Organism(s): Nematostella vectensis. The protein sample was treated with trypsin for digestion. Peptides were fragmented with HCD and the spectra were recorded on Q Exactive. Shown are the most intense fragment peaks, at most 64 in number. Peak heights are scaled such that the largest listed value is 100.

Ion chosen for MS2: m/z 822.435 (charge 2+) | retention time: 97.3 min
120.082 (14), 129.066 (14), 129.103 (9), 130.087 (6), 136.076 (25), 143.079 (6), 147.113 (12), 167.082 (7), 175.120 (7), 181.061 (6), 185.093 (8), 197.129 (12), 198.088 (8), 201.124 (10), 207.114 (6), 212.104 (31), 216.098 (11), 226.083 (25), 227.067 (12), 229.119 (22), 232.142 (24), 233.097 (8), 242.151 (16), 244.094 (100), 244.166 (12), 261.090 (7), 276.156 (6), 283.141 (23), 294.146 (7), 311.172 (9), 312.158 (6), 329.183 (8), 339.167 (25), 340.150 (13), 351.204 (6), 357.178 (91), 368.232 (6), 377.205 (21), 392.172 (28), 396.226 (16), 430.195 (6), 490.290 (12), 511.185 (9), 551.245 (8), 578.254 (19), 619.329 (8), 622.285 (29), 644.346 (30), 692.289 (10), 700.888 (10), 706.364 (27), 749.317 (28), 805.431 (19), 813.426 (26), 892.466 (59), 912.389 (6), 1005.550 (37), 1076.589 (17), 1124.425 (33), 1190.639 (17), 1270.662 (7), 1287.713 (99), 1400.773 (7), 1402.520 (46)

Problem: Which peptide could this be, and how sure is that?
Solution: QDLPNALSVSEITEK (almost certain)

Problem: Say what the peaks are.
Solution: 129.10 is y1-H2O; 130.09 is y1-NH3; 147.11 is y1; 201.12 is int. LS; 212.10 is int. PN; 216.10 is a2; 226.08 is b2-H2O; 227.07 is b2-NH3; 229.12 is int. DL; 244.09 is b2; 276.16 is y2; 283.14 is int. PNA; 329.18 is a3; 339.17 is b3-H2O; 340.15 is b3-NH3; 357.18 is b3; 377.21 is y3; 396.23 is int. LPNA; 490.29 is y4; 551.25 is b5-NH3; 619.33 is y5; 622.29 is b6-NH3; 644.35 is y12²⁺; 700.89 is y13²⁺; 706.36 is y6; 805.43 is y7; 813.43 is precursor-H2O²⁺; 892.47 is y8; 1005.55 is y9; 1076.59 is y10; 1190.64 is y11; 1270.66 is y12-NH3; 1400.77 is y13

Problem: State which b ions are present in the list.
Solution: b2 and b3.